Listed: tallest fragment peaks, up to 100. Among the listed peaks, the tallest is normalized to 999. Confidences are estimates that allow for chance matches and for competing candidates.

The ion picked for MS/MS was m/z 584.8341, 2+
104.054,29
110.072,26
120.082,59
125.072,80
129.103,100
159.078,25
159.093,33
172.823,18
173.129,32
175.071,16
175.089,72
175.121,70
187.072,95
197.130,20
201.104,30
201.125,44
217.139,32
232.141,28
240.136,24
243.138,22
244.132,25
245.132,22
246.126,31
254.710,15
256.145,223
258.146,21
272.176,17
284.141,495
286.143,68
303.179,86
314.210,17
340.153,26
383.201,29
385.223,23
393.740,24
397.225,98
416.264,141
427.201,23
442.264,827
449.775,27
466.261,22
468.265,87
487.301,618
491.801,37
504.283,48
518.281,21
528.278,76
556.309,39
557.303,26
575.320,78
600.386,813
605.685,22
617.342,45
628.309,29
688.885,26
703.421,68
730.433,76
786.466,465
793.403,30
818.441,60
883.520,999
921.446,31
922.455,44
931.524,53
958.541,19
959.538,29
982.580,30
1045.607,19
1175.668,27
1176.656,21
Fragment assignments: y1 at 175.121, y2 at 232.141, y3 at 303.179, y4 at 416.264, y5 at 487.301, y6 at 600.386, y7 at 786.466, y7(2+) at 393.740, y8 at 883.520, y8(2+) at 442.264, y9 at 982.580, y9(2+) at 491.801, b2 at 187.072, b3 at 286.143, y7-NH3(2+) at 385.223, a2 at 159.078, a3 at 258.146, int VP at 197.130, int PW-CO at 256.145, int PW at 284.141, int PWI at 397.225, int PWIA at 468.265, W immonium at 159.093
Proposed peptide: ADVPWIAIAGR
Reliability: 99%
Next best: nothing close
Molecular formula: C54H85N15O14; Monoisotopic mass: 1167.6400 Da; Matched intensity: 76%; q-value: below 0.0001; Protein match: Precorrin-8X methylmutase (C3Y92_17890, A0A4P6HP15); Residues: 185-195; Order not shown by the fragments: A1-D2
Another precursor seems to contribute: WADKVGGDISIM[Oxidation]LLDKASLER (4+), giving y4 at 504.283, y5 at 575.320, y7 at 818.441, y8 at 931.524

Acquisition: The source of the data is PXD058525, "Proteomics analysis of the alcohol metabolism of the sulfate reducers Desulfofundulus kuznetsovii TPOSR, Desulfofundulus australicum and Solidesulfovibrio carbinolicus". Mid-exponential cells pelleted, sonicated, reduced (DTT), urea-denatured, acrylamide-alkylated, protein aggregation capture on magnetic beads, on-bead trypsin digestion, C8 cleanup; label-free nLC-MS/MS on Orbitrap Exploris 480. The sample: material: cells; genotype: wild type; treatment: electron donor: ethanol; dose: 20 mM; medium: sulfate basal medium with cobalt and vitamin B12; time: mid-exponential phase. Proteolysis was carried out with trypsin. Mass spectrometer Orbitrap Exploris 480, fragmentation HCD.